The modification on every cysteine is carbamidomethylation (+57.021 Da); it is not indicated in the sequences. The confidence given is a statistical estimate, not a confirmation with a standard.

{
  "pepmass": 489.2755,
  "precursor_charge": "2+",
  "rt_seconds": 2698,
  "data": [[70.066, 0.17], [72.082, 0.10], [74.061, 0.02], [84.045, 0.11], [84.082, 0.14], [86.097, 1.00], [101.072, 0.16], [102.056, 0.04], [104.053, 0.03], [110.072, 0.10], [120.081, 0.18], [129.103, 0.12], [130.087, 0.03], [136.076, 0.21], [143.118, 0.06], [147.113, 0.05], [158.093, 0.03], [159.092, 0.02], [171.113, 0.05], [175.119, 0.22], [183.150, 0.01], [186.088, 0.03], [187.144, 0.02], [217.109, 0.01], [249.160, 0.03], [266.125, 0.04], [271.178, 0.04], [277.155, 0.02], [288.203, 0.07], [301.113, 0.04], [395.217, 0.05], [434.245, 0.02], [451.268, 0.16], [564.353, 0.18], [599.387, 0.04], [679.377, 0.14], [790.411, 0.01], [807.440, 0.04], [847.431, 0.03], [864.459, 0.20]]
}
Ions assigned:
* 175.119 = y1
* 288.203 = y2
* 451.268 = y3
* 564.353 = y4
* 679.377 = y5
* 807.440 = y6
* 864.459 = y7
* 171.113 = b2
* 158.093 = y1-NH3
* 434.245 = y3-NH3
* 790.411 = y6-NH3
* 395.217 = y6-H2O^2
* 847.431 = y7-NH3
* 143.118 = a2
* 271.178 = a3
* 186.088 = internal GQ
* 249.160 = internal IY-CO
* 277.155 = internal IY
* 301.113 = internal GQD
* 84.045 = Imm-Q-NH3
* 86.097 = Imm-L/I
* 101.072 = Imm-Q
* 136.076 = Imm-Y
Top hit: LGQDIYIR (99%)
Mods: none
Elemental formula: C44H72N12O13
Intensity explained: 72%
Bond coverage: 7 of 7
Observed mass: 976.536 Da
Residues whose order the peaks leave open: none

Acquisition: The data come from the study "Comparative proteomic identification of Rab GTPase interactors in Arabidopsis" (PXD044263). The material is from Arabidopsis thaliana. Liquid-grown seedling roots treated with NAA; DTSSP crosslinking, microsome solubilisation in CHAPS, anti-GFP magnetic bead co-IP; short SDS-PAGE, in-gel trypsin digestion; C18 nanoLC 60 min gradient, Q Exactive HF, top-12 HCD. Sample conditions: strain: Col-0; material: roots; treatment: naphthyl acetic acid; dose: 5 µM; time: 3 days after treatment (17 days growth); medium: 0.3x Murashige and Skoog, 1% sucrose, liquid; extract: anti-GFP co-immunoprecipitation of crosslinked microsomes. enzyme=trypsin.